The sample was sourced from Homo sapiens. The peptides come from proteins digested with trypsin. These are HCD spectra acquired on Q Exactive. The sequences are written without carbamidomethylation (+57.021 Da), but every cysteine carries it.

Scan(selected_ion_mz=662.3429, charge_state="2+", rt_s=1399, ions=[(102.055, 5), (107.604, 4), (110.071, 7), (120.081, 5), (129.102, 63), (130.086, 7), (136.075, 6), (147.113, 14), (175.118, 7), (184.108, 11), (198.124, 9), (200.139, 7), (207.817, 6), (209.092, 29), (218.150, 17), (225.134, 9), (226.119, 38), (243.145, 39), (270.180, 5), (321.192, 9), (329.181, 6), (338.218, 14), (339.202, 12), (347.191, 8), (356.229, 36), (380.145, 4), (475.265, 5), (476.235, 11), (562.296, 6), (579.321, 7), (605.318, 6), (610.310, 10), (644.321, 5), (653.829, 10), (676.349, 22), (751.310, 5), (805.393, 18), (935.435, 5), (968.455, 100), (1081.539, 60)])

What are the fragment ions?
147.113 [y1], 218.150 [y2], 347.191 [y3], 476.235 [y4], 676.349 [y6], 805.393 [y7], 968.455 [y8], 1081.539 [y9], 605.318 [y10^2+], 243.145 [b2], 356.229 [b3], 129.102 [y1-H2O], 130.086 [y1-NH3], 200.139 [y2-H2O], 329.181 [y3-H2O], 225.134 [b2-H2O], 226.119 [b2-NH3], 338.218 [b3-H2O], 339.202 [b3-NH3], 653.829 [parent-NH3^2+], 380.145 [internal-YES], 102.055 [Imm-E], 136.075 [Imm-Y]

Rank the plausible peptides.
NKIYESIEEAK
Est. probability: 0.99

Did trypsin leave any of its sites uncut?
The count is 1, after K2.

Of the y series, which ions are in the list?
y1, y2, y3, y4, y6, y7, y8, y9 and y10.